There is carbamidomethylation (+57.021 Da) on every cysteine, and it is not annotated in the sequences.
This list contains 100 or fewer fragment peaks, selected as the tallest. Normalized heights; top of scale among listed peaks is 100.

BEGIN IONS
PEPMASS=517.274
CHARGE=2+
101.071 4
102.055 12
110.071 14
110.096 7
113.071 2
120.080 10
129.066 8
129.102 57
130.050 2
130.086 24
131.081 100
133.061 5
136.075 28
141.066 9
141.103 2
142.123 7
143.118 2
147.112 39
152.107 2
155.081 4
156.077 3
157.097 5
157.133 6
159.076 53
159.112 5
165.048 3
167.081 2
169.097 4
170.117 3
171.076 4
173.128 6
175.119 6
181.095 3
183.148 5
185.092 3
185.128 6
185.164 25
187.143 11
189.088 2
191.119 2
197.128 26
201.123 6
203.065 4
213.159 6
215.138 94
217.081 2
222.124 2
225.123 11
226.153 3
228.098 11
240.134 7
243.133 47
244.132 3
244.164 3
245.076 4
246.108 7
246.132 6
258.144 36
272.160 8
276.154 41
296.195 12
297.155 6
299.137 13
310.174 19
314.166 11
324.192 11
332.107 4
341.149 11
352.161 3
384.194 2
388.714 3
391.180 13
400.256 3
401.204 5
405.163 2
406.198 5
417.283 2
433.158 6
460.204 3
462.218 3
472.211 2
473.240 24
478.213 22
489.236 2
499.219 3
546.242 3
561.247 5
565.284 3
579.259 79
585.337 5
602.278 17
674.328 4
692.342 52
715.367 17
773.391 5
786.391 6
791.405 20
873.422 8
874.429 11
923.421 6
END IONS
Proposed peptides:
#1 ELVITSDEK, 0.99
PTMs: none | Elemental formula: C44H76N10O18 | Intensity explained: 50% | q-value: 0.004 | Protein match: Isoleucine--tRNA ligase, cytoplasmic (DASC09_033390, A0AAV5QNI8) | Protein positions: 881-889
Fragment assignments: a(1) 102.055 | y(1)-H2O 129.102 | y(1)-NH3 130.086 | y(1) 147.112 | TS-H2O internal 171.076 | LV-CO internal 185.164 | TS internal 189.088 | SD internal 203.065 | LV internal 213.159 | a(2) 215.138 | DE-CO internal 217.081 | b(2)-H2O 225.123 | b(2) 243.133 | DE internal 245.076 | y(2)-H2O 258.144 | y(2) 276.154 | b(3)-H2O 324.192 | SDE internal 332.107 | y(3) 391.180 | TSDE internal 433.158 | y(4)-H2O 460.204 | y(4) 478.213 | y(5)-H2O 561.247 | y(5) 579.259 | y(6)-H2O 674.328 | y(6) 692.342 | y(7) 791.405

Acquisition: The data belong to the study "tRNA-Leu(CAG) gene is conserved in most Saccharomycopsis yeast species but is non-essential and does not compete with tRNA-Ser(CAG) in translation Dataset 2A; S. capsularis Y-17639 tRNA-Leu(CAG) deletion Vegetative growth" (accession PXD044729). Sample source (organism): Saccharomycopsis capsularis. Conditions of this sample: strain: NRRL Y-17639; genotype: tRNA-Leu(CAG) deletion; material: cells; medium: YPD agar; time: 3 days vegetative growth. The digest was prepared with trypsin. The instrument was Q Exactive. Fragment peaks have been charge-reduced to 1+ wherever their charge could be determined.